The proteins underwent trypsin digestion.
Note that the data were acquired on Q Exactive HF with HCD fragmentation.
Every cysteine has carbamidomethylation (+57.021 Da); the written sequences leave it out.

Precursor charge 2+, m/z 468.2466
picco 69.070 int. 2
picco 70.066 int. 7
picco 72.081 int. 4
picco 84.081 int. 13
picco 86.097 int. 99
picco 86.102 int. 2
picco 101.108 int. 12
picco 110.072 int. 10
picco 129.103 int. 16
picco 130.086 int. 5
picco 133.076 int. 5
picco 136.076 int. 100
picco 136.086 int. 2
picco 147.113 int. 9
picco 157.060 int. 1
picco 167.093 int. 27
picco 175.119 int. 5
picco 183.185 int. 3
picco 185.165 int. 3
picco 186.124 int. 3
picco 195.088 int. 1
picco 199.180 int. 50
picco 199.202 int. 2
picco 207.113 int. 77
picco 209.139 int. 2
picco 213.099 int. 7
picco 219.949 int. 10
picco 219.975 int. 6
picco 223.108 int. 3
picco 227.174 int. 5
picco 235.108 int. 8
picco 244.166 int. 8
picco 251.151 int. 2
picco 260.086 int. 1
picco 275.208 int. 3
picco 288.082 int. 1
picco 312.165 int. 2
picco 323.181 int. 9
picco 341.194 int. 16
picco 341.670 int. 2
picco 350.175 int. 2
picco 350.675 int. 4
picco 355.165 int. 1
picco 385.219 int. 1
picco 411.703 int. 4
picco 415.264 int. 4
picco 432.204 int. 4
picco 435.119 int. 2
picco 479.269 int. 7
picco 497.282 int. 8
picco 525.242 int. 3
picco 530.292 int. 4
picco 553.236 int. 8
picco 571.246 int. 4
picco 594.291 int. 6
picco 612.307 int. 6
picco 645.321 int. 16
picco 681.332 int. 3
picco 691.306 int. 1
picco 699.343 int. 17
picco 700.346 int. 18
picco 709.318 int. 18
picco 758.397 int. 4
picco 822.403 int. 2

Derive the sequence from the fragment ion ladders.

Precursor record: m/z 468.2466 | charge 2+ | neutral mass 934.479 Da.

The y ions, taken from the C-terminus, build up from water plus a proton (19.018):
y1 147.113: +128.095 = K
y2 275.208: +128.095 = K
y4 479.269: +204.061 = perhaps G + M(+15.99) (order unknown)
y5 594.291: +115.022 = D
y6 709.318: +115.027 = D
y7 822.403: +113.085 = L/I
Gap between the last y ion and the whole peptide (MH+): 113.08 = L/I

Sequence with mass gaps: LLDD[204.061]KK. Leu and Ile weigh the same, so both are written L.

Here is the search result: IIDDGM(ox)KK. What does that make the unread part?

- GM(ox): calculated 204.057, observed 204.061
Calculated mass 934.479 Da; observed 934.479 Da.

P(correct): 99%
Annotation: 84.081 [immonium K-NH3] | 86.097 [immonium L/I] | 101.108 [immonium K] | 129.103 [y_1-H2O] | 130.086 [y_1-NH3] | 147.113 [y_1] | 199.180 [a_2] | 227.174 [b_2] | 275.208 [y_2] | 288.082 [int. DDG] | 355.165 [y_6++] | 411.703 [y_7++] | 415.264 [y_4-CH4SO] | 435.119 [int. DDGM(ox)] | 479.269 [y_4] | 530.292 [y_5-CH4SO] | 594.291 [y_5] | 645.321 [y_6-CH4SO] | 691.306 [y_6-H2O] | 709.318 [y_6] | 822.403 [y_7]